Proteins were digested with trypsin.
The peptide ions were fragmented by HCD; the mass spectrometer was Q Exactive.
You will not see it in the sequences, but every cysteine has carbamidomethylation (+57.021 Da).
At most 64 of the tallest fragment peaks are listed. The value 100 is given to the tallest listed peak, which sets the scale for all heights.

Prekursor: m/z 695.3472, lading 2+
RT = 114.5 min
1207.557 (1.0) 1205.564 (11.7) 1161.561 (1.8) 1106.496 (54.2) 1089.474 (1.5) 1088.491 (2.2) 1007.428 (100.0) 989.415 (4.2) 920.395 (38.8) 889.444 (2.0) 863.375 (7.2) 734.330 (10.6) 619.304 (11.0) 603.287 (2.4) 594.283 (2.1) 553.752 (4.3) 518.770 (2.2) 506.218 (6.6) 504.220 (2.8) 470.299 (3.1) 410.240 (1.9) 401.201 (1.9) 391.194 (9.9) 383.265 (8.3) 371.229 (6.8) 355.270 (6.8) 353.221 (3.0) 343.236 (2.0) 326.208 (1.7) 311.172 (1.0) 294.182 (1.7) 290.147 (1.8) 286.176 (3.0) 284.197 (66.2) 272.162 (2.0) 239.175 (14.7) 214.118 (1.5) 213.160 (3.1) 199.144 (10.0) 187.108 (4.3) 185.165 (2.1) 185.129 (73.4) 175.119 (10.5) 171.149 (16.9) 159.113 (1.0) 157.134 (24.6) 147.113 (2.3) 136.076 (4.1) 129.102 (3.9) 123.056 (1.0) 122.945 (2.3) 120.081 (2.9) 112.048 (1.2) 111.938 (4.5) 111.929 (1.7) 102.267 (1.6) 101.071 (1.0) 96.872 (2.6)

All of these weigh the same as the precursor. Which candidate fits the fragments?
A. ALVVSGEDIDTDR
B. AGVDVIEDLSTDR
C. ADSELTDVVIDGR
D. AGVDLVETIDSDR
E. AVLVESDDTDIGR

The answer is ALVVSGEDIDTDR, option A. Matched b and y ions stand at 18 for A, 3 for B, 1 for C, 2 for D and 7 for E.

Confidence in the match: confident
Explained peaks: {"175.119": "y1", "290.147": "y2", "391.194": "y3", "506.218": "y4", "619.304": "y5", "734.330": "y6", "863.375": "y7", "920.395": "y8", "1007.428": "y9", "504.220": "y9^2+", "1106.496": "y10", "553.752": "y10^2+", "1205.564": "y11", "603.287": "y11^2+", "185.129": "b2", "284.197": "b3", "383.265": "b4", "470.299": "b5", "989.415": "y9-H2O", "1088.491": "y10-H2O", "1089.474": "y10-NH3", "594.283": "y11-H2O^2+", "157.134": "a2", "355.270": "a4", "159.113": "internal VS-CO", "171.149": "internal VV-CO", "185.165": "internal LV-CO", "187.108": "internal VS", "199.144": "internal VV", "213.160": "internal LV", "286.176": "internal VVS"}